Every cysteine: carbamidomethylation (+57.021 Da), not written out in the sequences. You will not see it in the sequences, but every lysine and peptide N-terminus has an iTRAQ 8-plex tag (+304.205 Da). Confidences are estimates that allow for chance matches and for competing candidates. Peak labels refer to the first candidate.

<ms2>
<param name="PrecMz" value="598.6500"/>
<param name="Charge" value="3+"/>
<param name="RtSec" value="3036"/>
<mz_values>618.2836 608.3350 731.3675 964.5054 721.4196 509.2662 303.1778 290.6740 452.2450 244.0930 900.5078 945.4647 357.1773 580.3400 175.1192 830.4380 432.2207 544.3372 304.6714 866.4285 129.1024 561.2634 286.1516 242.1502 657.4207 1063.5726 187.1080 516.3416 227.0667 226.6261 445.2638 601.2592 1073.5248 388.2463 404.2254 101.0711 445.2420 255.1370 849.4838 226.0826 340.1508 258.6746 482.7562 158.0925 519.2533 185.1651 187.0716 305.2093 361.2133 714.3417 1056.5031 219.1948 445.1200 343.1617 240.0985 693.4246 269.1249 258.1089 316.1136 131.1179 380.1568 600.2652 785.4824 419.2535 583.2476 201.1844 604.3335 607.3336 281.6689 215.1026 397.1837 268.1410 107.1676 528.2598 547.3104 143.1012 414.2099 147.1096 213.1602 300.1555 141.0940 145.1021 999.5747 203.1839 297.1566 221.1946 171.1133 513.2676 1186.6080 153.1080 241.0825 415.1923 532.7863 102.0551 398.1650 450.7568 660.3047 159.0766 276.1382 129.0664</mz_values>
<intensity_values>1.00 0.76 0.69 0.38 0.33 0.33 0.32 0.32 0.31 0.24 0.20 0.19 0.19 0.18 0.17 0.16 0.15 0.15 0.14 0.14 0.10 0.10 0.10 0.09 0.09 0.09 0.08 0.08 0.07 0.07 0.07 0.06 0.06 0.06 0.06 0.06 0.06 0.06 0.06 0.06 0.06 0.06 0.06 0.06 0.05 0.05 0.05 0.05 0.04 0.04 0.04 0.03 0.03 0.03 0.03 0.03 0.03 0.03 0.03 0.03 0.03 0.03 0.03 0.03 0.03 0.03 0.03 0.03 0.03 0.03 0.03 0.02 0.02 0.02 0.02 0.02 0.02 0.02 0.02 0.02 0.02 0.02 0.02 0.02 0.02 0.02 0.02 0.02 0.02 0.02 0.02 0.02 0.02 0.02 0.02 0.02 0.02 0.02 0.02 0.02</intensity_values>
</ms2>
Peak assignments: y1 +R at 175.1192, y2 +Q at 303.1778, y3 +E at 432.2207, y4 +E at 561.2634, y5 +G at 618.2836, y6 +L at 731.3675, y7 +V at 830.4380, y8 +D at 945.4647, y9 +Q at 1073.5248, y10 +I at 1186.6080, b1 +M[+15.9949] at 452.2450, b2 +G at 509.2662, b3 +V at 608.3350, b4 +I at 721.4196, b5 +Q at 849.4838, b6 +D at 964.5054, b7 +V at 1063.5726, y1-NH3 at 158.0925, y2-NH3 at 286.1516, y3-H2O at 414.2099, y3-NH3 at 415.1923, y5-NH3 at 601.2592, y6-NH3 at 714.3417, y9-NH3 at 1056.5031, y9-H2O++ at 528.2598, b3-CH4SO at 544.3372, b4-CH4SO at 657.4207, b5-CH4SO at 785.4824, b6-CH4SO at 900.5078, b7-CH4SO at 999.5747, a3 at 580.3400, a4 at 693.4246, internal GE-CO at 159.0766, internal LG at 171.1133, internal VI-CO at 185.1651, internal GE at 187.0716, internal DV-CO at 187.1080, internal VI at 213.1602, internal DV at 215.1026, internal EQ-H2O at 240.0985, internal IQ at 242.1502, internal QD at 244.0930, internal EQ at 258.1089, internal LGE at 300.1555, internal GEE at 316.1136, internal QDV at 343.1617, internal IQD at 357.1773, imm Q at 101.0711, imm E at 102.0551, whole tag at 305.2093
Candidate: M[+15.9949]GVIQDVLGEEQR [high, 99%]
PTMs: oxidation on M1
Molecular formula: C68[13C]7H128N21[15N]O26S
Precursor error: -0.8 ppm
Share of listed intensity explained: 76%
Cleavages seen: 12 of 12
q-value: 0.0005
Precursor neutral mass: 1792.928 Da
Residues the ladder does not order: none
Apparently also in the isolation window: NQGFDVVLVDTAGR (3+), giving y4 at 404.2254, y5 at 519.2533, b2 at 547.3104, b3 at 604.3335, b5 at 866.4285

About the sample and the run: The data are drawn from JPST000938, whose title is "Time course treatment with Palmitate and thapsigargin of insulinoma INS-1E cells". Species: Rattus rattus. The sample: material: INS-1E insulinoma cells; strain: INS-1E. Digestion: trypsin. Setup: LTQ Orbitrap Velos, HCD.